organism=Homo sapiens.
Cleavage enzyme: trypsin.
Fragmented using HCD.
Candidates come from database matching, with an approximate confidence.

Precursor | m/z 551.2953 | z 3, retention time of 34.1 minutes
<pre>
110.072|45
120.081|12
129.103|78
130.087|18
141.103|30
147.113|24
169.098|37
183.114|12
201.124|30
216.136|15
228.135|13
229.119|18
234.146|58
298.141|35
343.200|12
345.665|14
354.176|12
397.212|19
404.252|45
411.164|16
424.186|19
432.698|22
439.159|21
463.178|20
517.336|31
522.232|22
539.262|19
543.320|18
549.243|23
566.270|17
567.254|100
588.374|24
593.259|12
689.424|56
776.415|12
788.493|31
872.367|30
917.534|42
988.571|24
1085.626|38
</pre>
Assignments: 110.07 (immonium H); 129.10 (y1-H2O); 130.09 (y1-NH3); 141.10 (int(PA-CO)); 147.11 (y1); 169.10 (int(PA)); 183.11 (int(VT-H2O)); 201.12 (int(VT)); 216.14 (a2); 229.12 (int(EV)); 234.15 (y2); 298.14 (int(PAE)); 343.20 (int(TALG)); 397.21 (int(PAEV)); 404.25 (y4); 424.19 (b8-NH3 2+); 432.70 (b8 2+); 439.16 (int(DN(+0.98)AH)); 517.34 (y5); 539.26 (a5); 543.32 (y11 2+); 549.24 (b5-H2O); 567.25 (b5); 588.37 (y6); 689.42 (y7); 788.49 (y8); 917.53 (y9); 988.57 (y10); 1085.63 (y11)
Putative peptide: KDN(+0.98)AHPAEVTALGISK
Confidence: 0.99
PTMs: deamidation on N3
Molecular formula: C71H118N20O25
Precursor error: +3.9 ppm
Backbone bonds with an ion: 10 of 15
Neutral mass: 1650.864 Da
Order not fixed by the main ion series: K1-H5, G13-I14